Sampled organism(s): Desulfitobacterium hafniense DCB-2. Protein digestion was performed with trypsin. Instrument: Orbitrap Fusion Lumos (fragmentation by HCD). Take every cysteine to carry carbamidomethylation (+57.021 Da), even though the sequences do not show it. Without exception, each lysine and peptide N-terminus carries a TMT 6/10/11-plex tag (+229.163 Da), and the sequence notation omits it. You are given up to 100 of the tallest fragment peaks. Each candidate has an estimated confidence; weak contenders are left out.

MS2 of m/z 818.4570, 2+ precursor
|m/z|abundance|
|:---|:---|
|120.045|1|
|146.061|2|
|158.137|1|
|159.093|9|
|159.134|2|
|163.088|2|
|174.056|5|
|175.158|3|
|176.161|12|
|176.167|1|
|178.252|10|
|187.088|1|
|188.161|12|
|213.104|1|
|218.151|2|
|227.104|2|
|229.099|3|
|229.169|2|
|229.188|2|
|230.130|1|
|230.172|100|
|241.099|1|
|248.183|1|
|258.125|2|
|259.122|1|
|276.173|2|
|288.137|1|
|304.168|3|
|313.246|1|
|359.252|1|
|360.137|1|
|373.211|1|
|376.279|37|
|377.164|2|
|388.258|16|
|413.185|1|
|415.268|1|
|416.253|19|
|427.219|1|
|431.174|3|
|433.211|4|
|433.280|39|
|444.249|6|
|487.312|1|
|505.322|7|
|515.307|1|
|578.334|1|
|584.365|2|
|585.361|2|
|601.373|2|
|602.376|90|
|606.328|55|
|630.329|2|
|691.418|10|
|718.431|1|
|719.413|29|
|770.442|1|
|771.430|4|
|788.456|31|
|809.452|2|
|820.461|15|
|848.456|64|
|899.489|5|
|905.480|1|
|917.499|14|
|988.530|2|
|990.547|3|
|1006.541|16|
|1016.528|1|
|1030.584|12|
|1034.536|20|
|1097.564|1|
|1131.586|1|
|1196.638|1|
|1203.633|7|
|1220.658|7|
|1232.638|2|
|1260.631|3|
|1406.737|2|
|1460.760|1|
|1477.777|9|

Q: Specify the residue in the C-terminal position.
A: The residue is lysine (K).

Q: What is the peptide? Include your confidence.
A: WW(kyn)LEWPEK - 0.90

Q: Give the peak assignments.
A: 230.172 whole tag; 602.376 y3; 848.456 b4; 606.328 b2; 376.279 y1; 788.456 y4; 719.413 b3; 1034.536 b5; 416.253 b1; 388.258 a1; 1006.541 a5; 820.461 a4; 917.499 y5; 1030.584 y6; 691.418 a3; 159.093 immonium W; 1220.658 y7; 1203.633 y7-NH3; 505.322 y2; 899.489 y5-H2O; 433.211 W(kyn)LE internal; 771.430 y4-NH3; 304.168 W(kyn)L internal; 1260.631 b7; 584.365 y3-H2O; 276.173 W(kyn)L-CO internal; 809.452 p-H2O^2+; 1232.638 a7; 227.104 PE internal; 770.442 y4-H2O; 487.312 y2-H2O; 413.185 EWP internal; 359.252 y1-NH3; 1131.586 b6; 578.334 a2; 1016.528 b5-H2O

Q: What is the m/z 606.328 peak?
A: The annotation at m/z 606.328 is b2, which stands for the first 2 residues (WW), charge 1+.

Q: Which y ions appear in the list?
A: y1, y2, y3, y4, y5, y6 and y7.